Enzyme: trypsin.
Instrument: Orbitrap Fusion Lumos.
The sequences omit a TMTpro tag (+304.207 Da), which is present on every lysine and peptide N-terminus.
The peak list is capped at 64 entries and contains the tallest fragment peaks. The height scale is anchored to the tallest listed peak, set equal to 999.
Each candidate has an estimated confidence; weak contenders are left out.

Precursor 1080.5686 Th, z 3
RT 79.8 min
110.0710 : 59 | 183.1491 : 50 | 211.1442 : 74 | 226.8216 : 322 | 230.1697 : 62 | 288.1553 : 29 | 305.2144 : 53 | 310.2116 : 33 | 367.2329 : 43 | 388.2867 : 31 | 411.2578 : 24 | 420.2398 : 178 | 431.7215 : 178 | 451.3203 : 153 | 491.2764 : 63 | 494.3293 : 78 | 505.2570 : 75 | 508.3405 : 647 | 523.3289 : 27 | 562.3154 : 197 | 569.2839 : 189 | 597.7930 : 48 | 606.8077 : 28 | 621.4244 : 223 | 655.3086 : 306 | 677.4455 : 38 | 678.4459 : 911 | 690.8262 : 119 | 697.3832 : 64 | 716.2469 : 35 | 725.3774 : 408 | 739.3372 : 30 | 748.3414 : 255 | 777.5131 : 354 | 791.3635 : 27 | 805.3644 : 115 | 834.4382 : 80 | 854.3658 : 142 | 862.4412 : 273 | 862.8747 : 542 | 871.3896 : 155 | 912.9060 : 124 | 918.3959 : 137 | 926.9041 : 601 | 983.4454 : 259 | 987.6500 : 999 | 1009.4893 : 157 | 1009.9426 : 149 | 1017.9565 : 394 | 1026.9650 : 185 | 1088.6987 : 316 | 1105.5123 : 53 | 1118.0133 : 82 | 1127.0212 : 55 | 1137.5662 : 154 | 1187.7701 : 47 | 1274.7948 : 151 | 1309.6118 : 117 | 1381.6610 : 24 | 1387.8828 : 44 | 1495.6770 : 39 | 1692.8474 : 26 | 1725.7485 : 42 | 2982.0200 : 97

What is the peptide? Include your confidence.
DAAYHFQGDADNDQLSVTPLVGLGK, probability 99%

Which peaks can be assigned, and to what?
987.6500 is y7, 678.4459 is y4, 508.3405 is y2, 926.9041 is b14^2, 862.8747 is b13^2, 725.3774 is b4, 1017.9565 is b16-H2O^2, 777.5131 is y5, 1088.6987 is y8, 655.3086 is b9^2, 862.4412 is b5, 983.4454 is b15^2, 748.3414 is b11^2, 621.4244 is y3, 562.3154 is b3, 569.2839 is b7^2, 1026.9650 is b16^2, 420.2398 is b1, 431.7215 is b5^2, 1137.5662 is b7, 451.3203 is y1, 1274.7948 is y10, 854.3658 is b13-NH3^2, 918.3959 is b14-NH3^2, 690.8262 is b10^2, 1309.6118 is b9, 805.3644 is b12^2, 1118.0133 is b18-H2O^2, 834.4382 is a5, 494.3293 is y7^2, 505.2570 is b6^2, 211.1442 is PL internal, 697.3832 is a4, 491.2764 is b2, 110.0710 is imm H, 1127.0212 is b18^2, 305.2144 is whole tag, 183.1491 is PL-CO internal, 597.7930 is b8^2, 1187.7701 is y9, 1387.8828 is y11, 367.2329 is PLVG internal, 1495.6770 is b11, 310.2116 is PLV internal, 739.3372 is b11-H2O^2, 288.1553 is SVT internal, 411.2578 is VTPL internal

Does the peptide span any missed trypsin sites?
Zero.